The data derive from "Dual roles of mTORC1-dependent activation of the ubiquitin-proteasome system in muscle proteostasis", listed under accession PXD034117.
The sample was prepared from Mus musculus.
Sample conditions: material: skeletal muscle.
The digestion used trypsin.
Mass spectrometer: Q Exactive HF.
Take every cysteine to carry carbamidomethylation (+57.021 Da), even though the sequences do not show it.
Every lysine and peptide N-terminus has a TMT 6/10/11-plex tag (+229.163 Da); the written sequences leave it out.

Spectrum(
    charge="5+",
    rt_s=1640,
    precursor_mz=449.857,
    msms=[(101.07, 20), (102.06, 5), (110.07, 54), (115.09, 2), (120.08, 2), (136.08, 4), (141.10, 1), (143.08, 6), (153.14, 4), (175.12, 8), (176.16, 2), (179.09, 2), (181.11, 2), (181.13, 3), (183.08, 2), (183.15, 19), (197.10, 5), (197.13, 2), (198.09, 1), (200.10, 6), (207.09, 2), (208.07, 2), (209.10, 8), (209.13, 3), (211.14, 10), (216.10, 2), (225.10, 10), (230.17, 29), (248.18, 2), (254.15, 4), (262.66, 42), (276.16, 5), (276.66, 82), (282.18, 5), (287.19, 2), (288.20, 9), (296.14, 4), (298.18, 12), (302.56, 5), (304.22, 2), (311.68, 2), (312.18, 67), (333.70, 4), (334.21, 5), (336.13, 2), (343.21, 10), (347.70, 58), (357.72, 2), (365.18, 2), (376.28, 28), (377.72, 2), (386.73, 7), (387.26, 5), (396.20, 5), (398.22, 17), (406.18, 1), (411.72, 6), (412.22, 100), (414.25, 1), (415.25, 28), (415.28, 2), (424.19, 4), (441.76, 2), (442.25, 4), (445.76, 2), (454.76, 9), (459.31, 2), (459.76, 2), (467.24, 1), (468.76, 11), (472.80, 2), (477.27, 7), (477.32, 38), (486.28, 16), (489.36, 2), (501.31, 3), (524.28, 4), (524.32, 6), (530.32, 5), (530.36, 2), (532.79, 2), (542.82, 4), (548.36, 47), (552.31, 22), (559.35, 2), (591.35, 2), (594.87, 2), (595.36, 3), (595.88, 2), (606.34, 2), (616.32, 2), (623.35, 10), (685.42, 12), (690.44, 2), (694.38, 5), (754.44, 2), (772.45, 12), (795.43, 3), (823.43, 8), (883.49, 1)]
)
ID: GQHAAEIQPLAQSHATK
How sure: very high
Other contenders: none in contention
Chemical formula: C92[13C]8H163N27[15N]2O29; Calculated monoisotopic mass: 2244.2381 Da; Backbone bonds with an ion: 15 of 16; Protein: Myoglobin (Mb, P04247); Position in protein: 81-97; Measured neutral mass: 2244.249 Da; Order not shown by the fragments: A11-Q12
Marked peaks:
101.07 → Q immonium
102.06 → E immonium
110.07 → H immonium
115.09 → AA-CO internal
143.08 → AA internal
181.11 → HA-CO internal
183.15 → PL-CO internal
197.10 → SH-CO internal
198.09 → QS-H2O internal
200.10 → AQ internal
207.09 → SH-H2O internal
209.10 → HA internal
211.14 → PL internal
216.10 → QS internal
225.10 → SH internal
230.17 → intact tag
276.66 → b3 2+
282.18 → PLA internal
287.19 → b1
296.14 → SHA internal
312.18 → b4 2+
334.21 → y4-H2O 2+
343.21 → y4 2+
347.70 → b5 2+
376.28 → y1
377.72 → y5-H2O 2+
386.73 → y5 2+
387.26 → a2
398.22 → b2-NH3
412.22 → b6 2+
415.25 → b2
424.19 → AQSH internal
441.76 → y6-H2O 2+
442.25 → y6-NH3 2+
459.31 → y2-H2O
459.76 → b7-H2O 2+
468.76 → b7 2+
477.27 → y7-H2O 2+
477.32 → y2
486.28 → y7 2+
524.28 → b8-NH3 2+
524.32 → a3
530.36 → y3-H2O
532.79 → b8 2+
542.82 → y8 2+
548.36 → y3
552.31 → b3
591.35 → y9 2+
623.35 → b4
685.42 → y4
694.38 → b5
754.44 → y5-H2O
772.45 → y5
795.43 → a6
823.43 → b6
883.49 → y6-NH3